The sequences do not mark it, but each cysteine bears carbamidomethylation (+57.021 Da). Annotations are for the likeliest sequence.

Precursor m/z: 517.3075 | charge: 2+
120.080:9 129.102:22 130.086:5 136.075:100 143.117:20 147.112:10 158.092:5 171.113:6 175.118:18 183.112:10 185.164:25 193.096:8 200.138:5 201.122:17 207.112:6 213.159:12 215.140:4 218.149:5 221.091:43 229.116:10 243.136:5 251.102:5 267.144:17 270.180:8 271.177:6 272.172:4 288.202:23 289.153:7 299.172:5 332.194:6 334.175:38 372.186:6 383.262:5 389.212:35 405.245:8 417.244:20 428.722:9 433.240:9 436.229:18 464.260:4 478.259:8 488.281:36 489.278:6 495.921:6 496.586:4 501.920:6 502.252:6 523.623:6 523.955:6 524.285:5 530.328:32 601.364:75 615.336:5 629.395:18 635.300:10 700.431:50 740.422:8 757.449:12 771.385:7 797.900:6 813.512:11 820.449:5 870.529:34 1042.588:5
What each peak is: y1 +K at 147.112; y2 +A at 218.149; y3 +N at 332.194; y4 +G at 389.212; y5 +V at 488.281; y6 +L at 601.364; y7 +V at 700.431; y8 +L at 813.512; y9 +G at 870.529; b2 +YG at 221.091; b3 +L at 334.175; b4 +V at 433.240; y1-H2O at 129.102; y1-NH3 at 130.086; y2-H2O at 200.138; y2-NH3 at 201.122; y4-NH3 at 372.186; a2 at 193.096; a4 at 405.245; int GL-CO at 143.117; int GL at 171.113; int LV-CO at 185.164; int LV at 213.159; int GLV at 270.180; int GLVL at 383.262; Imm-Y at 136.075
Likeliest peptide: YGLVLVGNAK (very high)
Calculated monoisotopic mass: 1032.5968 Da
Precursor error: +3.5 ppm
Share of listed intensity explained: 63%
Bonds covered: 9 of 9
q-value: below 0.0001
Source protein: Regulator of nonsense transcripts 1 (smg-2, O76512)
Residues the ladder does not order: none

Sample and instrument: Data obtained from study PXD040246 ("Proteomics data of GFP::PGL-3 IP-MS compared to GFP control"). The sample was taken from Caenorhabditis elegans. Experimental condition: material: embryos; treatment: heat stress (26 °C); extract: GFP-Trap immunoprecipitation. Proteins were subjected to digestion with trypsin. Setup: Orbitrap Exploris 480, HCD.